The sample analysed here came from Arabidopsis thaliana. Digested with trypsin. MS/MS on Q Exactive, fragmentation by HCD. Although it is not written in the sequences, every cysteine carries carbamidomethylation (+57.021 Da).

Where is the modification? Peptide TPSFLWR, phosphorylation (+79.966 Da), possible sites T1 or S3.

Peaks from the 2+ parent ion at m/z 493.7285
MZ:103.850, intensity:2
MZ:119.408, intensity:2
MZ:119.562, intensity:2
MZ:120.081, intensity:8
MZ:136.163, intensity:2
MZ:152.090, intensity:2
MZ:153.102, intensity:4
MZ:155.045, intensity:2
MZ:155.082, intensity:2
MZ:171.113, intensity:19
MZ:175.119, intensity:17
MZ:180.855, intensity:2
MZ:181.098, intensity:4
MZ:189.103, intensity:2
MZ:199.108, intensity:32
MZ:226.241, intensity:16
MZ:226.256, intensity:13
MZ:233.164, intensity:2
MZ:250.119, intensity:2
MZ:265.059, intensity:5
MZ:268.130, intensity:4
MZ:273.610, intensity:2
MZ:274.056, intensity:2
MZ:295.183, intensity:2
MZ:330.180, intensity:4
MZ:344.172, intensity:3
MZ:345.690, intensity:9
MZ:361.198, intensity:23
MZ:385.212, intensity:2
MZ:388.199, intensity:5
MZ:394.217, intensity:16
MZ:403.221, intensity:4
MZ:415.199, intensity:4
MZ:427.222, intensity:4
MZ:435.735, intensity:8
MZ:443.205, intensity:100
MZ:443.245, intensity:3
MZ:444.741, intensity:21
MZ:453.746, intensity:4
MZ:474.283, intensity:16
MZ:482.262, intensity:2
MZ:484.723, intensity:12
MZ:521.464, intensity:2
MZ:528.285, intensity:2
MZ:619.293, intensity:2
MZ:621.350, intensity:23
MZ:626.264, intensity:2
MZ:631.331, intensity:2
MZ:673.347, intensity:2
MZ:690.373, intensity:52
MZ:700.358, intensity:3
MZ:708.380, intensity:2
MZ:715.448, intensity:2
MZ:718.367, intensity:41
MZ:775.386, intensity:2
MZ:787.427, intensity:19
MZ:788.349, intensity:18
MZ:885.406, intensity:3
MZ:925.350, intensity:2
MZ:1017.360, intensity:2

Checked against b2 at 199.108, y6++ at 443.205 and y5 at 788.349: S3 fits, no fit for T1. The site is S3, and the peptide is written TPS[+79.9663]FLWR.

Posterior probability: 99%
Peaks accounted for: y6++ at 443.205, y5-H3PO4 at 690.373, b2 at 199.108, y4 at 621.350, y2 at 361.198, parent-H3PO4++ at 444.741, a2 at 171.113, y6-H3PO4 at 787.427, y5 at 788.349, y1 at 175.119, y6-H3PO4++ at 394.217, y3 at 474.283, parent-H2O++ at 484.723, y5-H3PO4++ at 345.690, immonium F at 120.081, PS[+79.9663] internal at 265.059, b4-H3PO4 at 415.199, b3-H3PO4 at 268.130, b2-H2O at 181.098, y2-NH3 at 344.172, y6 at 885.406, b5-H3PO4 at 528.285, b5 at 626.264